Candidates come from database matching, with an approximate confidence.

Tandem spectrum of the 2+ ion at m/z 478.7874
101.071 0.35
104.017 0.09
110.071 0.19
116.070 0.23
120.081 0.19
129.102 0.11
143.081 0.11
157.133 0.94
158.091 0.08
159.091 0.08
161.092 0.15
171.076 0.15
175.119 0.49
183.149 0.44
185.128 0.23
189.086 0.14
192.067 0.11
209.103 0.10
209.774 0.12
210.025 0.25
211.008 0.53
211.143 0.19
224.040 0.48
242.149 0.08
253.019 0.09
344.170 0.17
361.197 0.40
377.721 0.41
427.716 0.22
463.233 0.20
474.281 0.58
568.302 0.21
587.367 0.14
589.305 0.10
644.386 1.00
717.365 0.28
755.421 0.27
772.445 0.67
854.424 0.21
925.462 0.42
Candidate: ALQGIIWR
Match probability: 0.50
Other candidates: AIQGIIWR - 0.50
These differ only by I and L, which have the same mass.
Neutral mass: 955.560 Da
Peak assignments, assuming the first: y1 at 175.12 | y2 at 361.20 | y3 at 474.28 | y4 at 587.37 | y5 at 644.39 | y6 at 772.45 | b2 at 185.13 | y1-17 at 158.09 | y2-17 at 344.17 | y6-17 at 755.42 | a2 at 157.13 | internal-LQ at 242.15 | immonium Q at 101.07 | immonium W at 159.09

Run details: The digest was prepared with trypsin. The experiment used Q Exactive HF as its mass spectrometer.